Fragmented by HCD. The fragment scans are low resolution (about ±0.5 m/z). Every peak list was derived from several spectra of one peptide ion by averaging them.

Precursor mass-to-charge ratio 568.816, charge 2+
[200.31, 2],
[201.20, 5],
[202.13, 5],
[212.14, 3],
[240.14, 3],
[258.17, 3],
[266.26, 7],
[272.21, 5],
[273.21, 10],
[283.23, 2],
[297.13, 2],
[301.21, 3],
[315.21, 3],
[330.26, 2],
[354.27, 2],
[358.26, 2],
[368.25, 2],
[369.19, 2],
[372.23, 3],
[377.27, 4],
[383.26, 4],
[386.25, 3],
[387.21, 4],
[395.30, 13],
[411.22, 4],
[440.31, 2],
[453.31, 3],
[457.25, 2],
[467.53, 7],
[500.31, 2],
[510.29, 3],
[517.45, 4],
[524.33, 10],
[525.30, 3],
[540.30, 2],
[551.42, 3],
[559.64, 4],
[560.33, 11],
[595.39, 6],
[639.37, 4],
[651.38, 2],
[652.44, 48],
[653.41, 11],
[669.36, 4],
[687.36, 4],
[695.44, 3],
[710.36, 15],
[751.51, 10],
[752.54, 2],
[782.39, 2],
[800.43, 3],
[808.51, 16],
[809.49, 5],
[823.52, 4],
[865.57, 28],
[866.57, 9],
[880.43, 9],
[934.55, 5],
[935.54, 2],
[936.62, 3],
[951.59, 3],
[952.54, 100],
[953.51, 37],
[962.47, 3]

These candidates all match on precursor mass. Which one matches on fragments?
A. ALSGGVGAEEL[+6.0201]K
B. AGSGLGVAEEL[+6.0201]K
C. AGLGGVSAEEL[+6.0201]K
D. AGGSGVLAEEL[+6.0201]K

A
Matching b and y ions: 11 for A, 7 for B, 4 for C and 8 for D.

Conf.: firm, 99%
Labelled peaks: {"266.26": "y2", "395.30": "y3", "524.33": "y4", "652.44": "y6", "751.51": "y7", "808.51": "y8", "865.57": "y9", "952.54": "y10", "272.21": "b3", "386.25": "b5", "377.27": "y3-18", "934.55": "y10-18", "368.25": "b5-18", "301.21": "a4", "358.26": "a5", "525.30": "y4 isotope", "653.41": "y6 isotope", "752.54": "y7 isotope", "809.49": "y8 isotope", "866.57": "y9 isotope", "953.51": "y10 isotope"}